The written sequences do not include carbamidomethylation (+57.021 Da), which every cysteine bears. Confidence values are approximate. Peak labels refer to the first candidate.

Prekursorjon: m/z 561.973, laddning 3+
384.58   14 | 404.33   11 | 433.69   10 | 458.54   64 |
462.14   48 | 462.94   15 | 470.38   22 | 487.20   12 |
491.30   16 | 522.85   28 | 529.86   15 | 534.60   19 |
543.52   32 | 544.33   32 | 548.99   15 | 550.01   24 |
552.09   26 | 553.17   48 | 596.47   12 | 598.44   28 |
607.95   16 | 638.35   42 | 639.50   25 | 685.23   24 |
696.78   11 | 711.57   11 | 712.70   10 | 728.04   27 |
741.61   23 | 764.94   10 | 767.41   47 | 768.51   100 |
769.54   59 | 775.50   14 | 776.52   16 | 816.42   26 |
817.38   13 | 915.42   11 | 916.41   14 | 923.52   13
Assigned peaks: 470.38 (y(4)); 598.44 (y(5) +Q); 711.57 (y(6) +L); 768.51 (y(7) +G); 685.23 (y(11)²⁺); 741.61 (y(12)²⁺ +I); 916.41 (b(7)); 458.54 (b(7)²⁺); 487.20 (b(8)²⁺ +G); 543.52 (b(9)²⁺ +L); 607.95 (b(10)²⁺ +Q)
Possible peptides:
1. DSIREWEGLQPLIK (almost certain)
Modified residues: none | Chemical formula: C76H122N20O23 | Calculated monoisotopic mass: 1682.8992 Da | Matched intensity: 34% | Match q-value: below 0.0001 | Measured neutral mass: 1682.897 Da | Stretches of unproven order: D1-S2, R4-E7, P11-K14

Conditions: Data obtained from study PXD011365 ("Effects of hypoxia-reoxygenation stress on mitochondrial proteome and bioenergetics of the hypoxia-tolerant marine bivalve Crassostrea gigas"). Derived from Magallana gigas. Conditions of this sample: material: gill mitochondria; extract: phosphoprotein-enriched mitochondrial proteins. Proteins were proteolysed with trypsin. Fragment masses are of low resolution, good to about 0.5 m/z.